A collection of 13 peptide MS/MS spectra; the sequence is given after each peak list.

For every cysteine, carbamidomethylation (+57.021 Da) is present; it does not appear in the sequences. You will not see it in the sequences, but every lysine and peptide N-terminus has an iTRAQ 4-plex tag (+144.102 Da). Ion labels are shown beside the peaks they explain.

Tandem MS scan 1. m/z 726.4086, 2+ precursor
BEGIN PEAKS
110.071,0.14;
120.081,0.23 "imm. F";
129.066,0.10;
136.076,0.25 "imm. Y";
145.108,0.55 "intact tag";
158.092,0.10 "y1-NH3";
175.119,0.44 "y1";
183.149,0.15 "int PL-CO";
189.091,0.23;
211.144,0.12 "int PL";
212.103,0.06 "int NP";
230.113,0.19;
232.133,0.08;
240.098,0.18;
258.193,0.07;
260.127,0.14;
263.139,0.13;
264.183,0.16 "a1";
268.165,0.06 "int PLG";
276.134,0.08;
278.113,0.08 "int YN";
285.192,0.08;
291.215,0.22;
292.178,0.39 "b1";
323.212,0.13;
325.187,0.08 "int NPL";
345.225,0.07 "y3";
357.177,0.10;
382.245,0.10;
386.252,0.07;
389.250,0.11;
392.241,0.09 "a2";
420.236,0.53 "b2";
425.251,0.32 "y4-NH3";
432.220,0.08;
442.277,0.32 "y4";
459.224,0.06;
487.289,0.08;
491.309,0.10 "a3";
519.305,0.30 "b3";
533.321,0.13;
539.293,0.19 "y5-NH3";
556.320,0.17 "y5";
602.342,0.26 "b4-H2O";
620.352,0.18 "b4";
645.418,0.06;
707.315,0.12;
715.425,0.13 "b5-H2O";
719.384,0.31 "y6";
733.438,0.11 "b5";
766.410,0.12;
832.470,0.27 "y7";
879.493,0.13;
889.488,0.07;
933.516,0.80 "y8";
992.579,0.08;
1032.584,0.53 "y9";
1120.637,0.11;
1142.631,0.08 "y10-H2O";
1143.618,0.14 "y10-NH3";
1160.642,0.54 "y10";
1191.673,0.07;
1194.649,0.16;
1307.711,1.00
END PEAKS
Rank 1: FQVTLYNPLGR
How sure: 0.99
Monoisotopic mass: 1450.8054 Da; Stretches of unproven order: L9-G10

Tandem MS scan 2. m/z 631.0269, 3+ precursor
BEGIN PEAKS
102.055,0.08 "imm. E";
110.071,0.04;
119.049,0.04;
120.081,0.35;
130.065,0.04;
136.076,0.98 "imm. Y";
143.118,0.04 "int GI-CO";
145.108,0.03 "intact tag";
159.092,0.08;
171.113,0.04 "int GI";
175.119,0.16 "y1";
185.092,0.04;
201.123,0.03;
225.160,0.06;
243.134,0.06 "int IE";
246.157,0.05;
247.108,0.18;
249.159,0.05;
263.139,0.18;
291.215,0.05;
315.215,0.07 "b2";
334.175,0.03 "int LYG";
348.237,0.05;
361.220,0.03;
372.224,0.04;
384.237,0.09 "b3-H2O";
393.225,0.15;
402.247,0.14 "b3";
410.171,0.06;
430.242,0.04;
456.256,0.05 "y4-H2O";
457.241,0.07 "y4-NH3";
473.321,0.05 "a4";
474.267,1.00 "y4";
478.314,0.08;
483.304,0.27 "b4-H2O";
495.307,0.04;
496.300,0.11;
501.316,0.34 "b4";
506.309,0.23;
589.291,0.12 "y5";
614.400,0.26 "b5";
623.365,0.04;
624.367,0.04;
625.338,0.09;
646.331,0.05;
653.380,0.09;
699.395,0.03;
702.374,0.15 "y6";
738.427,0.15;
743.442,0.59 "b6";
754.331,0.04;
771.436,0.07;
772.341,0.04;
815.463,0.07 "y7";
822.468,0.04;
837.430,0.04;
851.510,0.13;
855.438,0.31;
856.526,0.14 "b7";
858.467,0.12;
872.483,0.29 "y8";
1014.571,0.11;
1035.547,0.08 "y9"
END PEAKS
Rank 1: AVSVIELYGILDPTTR
How sure: 0.99
Monoisotopic mass: 1890.0584 Da; Stretches of unproven order: A1-V2, P13-T15

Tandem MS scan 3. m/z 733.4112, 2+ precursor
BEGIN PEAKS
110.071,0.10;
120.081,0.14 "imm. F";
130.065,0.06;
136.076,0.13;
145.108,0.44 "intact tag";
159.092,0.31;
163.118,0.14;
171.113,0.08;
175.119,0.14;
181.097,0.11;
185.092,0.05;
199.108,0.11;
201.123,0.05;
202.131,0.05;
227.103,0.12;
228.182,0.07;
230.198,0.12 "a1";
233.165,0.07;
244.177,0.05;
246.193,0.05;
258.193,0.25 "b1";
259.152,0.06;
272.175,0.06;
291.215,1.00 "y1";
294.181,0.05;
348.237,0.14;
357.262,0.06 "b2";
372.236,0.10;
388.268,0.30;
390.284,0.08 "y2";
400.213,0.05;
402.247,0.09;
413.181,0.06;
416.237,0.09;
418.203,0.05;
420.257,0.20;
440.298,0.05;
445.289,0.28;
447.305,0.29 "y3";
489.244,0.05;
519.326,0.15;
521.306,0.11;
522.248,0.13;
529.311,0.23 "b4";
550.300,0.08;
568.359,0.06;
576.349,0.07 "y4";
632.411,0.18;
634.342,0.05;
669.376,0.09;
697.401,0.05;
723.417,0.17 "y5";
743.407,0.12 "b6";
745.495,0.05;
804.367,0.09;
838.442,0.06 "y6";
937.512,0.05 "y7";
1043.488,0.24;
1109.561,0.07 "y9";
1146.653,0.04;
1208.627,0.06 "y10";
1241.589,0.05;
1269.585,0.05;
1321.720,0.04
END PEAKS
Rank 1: LVGDVDFEGVK
How sure: 0.99
Monoisotopic mass: 1464.8068 Da; Stretches of unproven order: G3-D4

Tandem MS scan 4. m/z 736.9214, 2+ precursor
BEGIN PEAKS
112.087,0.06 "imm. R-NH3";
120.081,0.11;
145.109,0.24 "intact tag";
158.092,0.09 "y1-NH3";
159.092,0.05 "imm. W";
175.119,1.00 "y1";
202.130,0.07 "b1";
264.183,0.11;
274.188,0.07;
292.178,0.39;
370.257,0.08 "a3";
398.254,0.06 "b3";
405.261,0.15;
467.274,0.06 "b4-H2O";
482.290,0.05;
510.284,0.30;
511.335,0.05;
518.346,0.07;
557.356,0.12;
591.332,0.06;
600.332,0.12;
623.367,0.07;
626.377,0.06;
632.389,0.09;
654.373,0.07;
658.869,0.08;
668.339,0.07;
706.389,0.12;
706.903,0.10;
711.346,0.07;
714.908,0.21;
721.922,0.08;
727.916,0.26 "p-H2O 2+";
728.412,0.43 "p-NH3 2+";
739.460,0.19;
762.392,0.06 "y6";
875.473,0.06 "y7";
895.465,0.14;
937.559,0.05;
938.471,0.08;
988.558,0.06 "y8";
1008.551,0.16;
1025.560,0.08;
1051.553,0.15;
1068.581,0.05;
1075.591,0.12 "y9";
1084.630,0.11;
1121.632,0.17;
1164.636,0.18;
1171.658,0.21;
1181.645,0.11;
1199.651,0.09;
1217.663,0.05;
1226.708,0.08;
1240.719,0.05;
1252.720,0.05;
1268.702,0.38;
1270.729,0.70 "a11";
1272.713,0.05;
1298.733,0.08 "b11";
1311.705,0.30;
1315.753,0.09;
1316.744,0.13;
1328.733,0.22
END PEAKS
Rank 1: GPVSLLSLWSNR
How sure: 0.99
Monoisotopic mass: 1471.8269 Da; Stretches of unproven order: P2-V3, S7-N11

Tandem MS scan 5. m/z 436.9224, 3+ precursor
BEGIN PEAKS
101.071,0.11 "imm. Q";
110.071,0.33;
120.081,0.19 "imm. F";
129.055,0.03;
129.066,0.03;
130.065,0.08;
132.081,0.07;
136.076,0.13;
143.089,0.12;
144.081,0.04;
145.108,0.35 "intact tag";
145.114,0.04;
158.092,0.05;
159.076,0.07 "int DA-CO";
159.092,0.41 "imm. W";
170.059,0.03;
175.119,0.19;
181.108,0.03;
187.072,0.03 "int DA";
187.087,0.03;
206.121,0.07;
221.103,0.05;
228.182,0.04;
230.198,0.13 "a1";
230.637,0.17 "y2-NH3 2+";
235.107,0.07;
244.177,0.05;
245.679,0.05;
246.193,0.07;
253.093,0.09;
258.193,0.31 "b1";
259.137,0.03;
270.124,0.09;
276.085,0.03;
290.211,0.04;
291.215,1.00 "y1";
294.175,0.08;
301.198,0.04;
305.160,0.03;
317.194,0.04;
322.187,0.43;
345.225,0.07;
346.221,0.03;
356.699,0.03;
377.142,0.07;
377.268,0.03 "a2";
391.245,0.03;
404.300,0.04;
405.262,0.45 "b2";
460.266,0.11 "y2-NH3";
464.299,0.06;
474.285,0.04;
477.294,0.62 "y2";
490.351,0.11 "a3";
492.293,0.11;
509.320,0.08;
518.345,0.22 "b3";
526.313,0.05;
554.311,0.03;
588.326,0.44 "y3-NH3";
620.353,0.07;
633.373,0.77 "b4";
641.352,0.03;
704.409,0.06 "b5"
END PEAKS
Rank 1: IFIDAQWK
How sure: 0.99
Monoisotopic mass: 1307.7481 Da; Stretches of unproven order: none

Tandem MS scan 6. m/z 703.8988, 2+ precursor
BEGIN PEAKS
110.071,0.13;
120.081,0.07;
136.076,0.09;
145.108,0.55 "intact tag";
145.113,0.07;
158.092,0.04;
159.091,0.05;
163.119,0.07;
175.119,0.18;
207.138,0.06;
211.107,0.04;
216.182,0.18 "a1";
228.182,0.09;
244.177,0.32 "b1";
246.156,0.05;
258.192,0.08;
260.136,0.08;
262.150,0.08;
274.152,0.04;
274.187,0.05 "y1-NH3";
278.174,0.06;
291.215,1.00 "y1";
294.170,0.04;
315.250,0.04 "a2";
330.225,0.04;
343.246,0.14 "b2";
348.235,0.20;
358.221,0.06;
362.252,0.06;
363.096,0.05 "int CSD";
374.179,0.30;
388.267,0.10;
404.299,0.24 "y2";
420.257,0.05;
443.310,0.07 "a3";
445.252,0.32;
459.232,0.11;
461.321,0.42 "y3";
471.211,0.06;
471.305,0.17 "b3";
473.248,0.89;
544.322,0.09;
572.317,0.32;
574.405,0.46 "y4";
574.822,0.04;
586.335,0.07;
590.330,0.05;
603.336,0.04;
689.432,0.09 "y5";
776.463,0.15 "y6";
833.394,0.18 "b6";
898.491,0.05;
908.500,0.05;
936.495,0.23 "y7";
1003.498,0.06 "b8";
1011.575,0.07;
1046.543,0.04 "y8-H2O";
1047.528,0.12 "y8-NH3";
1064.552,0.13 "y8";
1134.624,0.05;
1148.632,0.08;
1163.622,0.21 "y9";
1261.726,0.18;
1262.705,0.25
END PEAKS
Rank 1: VVQCSDLGLK
How sure: 0.99
Monoisotopic mass: 1405.7843 Da; Stretches of unproven order: none

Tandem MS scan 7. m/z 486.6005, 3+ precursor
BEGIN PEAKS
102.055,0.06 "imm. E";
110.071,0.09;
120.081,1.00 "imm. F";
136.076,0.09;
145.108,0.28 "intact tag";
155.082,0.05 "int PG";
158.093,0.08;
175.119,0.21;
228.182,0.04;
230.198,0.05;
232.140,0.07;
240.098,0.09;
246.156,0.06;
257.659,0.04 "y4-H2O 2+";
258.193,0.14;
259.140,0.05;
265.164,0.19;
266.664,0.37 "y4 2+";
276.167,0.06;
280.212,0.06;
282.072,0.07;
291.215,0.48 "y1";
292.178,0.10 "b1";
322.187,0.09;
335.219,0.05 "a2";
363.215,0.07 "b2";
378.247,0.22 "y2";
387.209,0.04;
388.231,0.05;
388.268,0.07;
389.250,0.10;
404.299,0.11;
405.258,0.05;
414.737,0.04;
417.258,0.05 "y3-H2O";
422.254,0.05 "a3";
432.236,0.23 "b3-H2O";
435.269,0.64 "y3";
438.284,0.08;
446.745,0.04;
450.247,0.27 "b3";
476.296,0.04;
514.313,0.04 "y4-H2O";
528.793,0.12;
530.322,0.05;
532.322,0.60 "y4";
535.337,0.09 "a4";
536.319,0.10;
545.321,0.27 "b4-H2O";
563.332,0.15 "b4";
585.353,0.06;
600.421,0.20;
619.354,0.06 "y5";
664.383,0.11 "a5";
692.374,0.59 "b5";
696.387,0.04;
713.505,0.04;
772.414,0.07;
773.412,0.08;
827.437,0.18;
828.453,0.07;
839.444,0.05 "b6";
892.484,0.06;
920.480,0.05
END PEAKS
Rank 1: FASLEFSPGSK
How sure: 0.99
Monoisotopic mass: 1456.7806 Da; Stretches of unproven order: none

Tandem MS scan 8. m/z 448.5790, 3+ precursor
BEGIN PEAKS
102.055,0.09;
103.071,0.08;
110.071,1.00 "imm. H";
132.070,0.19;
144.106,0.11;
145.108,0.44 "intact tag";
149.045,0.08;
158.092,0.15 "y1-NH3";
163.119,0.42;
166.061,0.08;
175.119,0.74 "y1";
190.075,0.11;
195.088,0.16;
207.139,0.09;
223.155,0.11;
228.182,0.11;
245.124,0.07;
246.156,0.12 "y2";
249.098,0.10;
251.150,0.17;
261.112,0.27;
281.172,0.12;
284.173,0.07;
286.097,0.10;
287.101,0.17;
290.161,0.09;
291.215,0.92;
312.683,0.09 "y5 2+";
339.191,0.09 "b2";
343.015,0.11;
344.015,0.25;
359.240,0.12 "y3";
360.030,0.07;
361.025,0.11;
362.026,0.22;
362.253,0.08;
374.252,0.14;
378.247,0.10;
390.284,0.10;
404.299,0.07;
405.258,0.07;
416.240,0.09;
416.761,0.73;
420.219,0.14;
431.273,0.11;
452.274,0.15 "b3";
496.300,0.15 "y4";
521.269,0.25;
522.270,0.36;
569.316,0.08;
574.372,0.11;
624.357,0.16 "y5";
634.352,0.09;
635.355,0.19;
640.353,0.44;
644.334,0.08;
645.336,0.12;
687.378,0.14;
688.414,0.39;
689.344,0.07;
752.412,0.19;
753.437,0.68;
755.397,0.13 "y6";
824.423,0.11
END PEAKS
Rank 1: HGIHMQHIAR
How sure: 0.99
Monoisotopic mass: 1342.7162 Da; Stretches of unproven order: H1-G2

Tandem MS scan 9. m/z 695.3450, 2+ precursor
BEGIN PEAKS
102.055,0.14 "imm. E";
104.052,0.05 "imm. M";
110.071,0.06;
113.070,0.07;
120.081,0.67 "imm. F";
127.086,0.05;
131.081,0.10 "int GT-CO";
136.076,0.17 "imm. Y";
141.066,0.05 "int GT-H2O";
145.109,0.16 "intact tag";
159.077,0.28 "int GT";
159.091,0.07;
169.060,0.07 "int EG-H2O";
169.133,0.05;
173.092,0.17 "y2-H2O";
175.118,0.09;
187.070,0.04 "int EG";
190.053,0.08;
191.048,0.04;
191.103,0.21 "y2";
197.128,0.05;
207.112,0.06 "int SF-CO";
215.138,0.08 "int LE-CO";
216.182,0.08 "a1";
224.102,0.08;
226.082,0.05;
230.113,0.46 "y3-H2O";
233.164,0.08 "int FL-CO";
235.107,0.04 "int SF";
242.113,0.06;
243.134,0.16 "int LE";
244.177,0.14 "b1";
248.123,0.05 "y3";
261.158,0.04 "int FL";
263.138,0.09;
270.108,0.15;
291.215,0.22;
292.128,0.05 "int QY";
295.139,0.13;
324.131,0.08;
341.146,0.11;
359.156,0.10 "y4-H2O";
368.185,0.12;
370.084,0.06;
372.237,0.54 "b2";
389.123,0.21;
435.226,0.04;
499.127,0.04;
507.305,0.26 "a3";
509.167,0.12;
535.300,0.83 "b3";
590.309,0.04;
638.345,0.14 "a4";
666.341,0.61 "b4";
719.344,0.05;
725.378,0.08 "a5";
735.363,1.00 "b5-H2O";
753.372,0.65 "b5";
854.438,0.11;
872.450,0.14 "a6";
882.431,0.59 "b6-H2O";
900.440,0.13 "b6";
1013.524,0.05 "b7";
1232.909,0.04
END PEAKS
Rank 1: VQYMSFLEGTA
How sure: 0.99
Monoisotopic mass: 1388.6768 Da; Stretches of unproven order: T10-A11

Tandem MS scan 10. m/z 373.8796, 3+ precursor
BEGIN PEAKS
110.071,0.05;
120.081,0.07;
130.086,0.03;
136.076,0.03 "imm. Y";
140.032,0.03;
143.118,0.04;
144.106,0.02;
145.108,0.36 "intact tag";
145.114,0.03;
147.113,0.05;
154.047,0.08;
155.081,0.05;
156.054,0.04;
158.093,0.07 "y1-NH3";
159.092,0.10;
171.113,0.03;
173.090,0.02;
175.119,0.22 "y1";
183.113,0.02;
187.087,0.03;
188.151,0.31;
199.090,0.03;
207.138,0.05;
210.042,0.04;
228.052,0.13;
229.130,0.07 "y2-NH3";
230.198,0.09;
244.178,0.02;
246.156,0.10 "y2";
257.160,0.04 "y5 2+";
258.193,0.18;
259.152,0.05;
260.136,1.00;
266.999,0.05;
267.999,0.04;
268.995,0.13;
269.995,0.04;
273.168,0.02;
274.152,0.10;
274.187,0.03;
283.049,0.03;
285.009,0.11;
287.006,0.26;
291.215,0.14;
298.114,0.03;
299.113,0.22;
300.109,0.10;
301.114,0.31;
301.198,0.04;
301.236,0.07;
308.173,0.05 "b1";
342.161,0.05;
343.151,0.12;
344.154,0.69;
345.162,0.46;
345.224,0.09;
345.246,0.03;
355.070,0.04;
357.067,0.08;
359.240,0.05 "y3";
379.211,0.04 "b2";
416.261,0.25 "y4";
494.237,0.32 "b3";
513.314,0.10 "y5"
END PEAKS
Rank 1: YADLPGIAR
How sure: 0.99
Monoisotopic mass: 1118.6206 Da; Stretches of unproven order: none

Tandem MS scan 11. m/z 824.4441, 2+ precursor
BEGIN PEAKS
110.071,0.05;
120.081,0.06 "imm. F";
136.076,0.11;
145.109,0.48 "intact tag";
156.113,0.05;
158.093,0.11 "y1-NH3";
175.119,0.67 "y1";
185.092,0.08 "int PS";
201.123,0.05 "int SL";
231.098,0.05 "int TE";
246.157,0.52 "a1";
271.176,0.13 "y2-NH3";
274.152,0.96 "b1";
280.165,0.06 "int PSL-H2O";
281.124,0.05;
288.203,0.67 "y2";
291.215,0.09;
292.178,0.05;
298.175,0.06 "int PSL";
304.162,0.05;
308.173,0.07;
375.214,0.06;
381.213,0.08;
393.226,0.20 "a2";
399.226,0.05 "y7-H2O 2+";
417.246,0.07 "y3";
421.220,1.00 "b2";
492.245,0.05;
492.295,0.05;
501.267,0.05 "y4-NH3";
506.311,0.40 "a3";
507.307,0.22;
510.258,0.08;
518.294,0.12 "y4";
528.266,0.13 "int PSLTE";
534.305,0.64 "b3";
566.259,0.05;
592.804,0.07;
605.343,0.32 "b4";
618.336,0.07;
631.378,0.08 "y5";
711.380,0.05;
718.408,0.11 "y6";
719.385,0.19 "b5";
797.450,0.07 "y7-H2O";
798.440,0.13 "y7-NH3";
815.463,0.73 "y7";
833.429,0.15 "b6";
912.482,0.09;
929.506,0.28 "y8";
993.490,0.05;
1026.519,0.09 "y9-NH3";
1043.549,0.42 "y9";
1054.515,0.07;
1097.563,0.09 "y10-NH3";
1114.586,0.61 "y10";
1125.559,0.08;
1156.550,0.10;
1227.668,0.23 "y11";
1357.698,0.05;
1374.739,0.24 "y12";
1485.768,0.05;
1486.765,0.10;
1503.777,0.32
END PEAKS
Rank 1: EFLANNPSLTEIR
How sure: 0.99
Monoisotopic mass: 1646.8750 Da; Stretches of unproven order: none

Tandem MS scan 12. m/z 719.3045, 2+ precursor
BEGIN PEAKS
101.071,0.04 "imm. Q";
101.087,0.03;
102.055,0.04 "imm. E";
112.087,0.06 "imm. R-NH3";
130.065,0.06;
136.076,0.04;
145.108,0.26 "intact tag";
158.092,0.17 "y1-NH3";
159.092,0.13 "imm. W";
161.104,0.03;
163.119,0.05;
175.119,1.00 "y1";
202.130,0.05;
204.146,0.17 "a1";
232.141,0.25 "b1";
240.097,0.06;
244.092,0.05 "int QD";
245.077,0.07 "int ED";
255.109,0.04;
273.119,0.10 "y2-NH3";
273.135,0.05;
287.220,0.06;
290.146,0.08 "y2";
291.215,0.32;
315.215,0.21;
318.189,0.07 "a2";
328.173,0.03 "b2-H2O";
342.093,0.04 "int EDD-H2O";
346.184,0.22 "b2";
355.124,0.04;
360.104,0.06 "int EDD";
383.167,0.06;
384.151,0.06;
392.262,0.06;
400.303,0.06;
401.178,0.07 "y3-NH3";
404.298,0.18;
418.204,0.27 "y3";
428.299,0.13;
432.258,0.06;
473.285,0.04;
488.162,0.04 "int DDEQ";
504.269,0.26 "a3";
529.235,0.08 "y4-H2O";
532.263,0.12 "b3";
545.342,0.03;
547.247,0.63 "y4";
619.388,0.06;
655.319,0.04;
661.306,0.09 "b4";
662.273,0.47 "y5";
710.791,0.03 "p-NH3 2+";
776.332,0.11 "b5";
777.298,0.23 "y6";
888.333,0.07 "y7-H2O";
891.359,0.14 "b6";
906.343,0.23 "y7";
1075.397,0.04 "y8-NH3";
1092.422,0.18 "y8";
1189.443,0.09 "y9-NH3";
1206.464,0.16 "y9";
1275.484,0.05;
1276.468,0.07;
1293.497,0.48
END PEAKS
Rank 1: SNWEDDEQDR
How sure: 0.99
Monoisotopic mass: 1436.5926 Da; Stretches of unproven order: none

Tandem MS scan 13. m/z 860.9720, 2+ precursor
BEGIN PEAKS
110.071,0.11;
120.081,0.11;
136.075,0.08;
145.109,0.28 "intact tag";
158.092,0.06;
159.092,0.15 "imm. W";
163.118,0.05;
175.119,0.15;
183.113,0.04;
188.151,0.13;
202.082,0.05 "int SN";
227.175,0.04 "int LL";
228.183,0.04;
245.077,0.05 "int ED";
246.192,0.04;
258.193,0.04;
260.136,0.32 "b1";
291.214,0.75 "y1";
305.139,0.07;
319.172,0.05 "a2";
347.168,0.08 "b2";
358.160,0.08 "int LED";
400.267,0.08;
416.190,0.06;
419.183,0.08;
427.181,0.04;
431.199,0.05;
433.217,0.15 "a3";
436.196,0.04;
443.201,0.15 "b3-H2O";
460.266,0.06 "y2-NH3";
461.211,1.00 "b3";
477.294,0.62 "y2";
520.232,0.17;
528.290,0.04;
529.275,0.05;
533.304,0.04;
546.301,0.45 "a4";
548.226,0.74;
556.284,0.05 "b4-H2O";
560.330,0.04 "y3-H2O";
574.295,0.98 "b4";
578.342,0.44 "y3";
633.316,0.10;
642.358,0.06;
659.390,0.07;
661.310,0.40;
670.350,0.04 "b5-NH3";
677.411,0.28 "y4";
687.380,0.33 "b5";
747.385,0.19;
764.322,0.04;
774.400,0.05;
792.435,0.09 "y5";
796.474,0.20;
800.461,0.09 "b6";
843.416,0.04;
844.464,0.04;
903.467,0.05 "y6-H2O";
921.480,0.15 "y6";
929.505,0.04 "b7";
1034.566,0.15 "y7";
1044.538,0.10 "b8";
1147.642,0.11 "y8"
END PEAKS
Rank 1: DSNLLLEDVTWK
How sure: 0.99
Monoisotopic mass: 1719.9287 Da; Stretches of unproven order: none

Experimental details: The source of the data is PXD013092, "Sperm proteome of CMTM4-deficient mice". The sample analysed here came from Mus musculus. Pooled sperm proteins reduced with DTT, alkylated with iodoacetamide, trypsin digested overnight, iTRAQ labelled; analysed on a Q Exactive. Peptides were produced with trypsin as the protease. MS instrument: Q Exactive.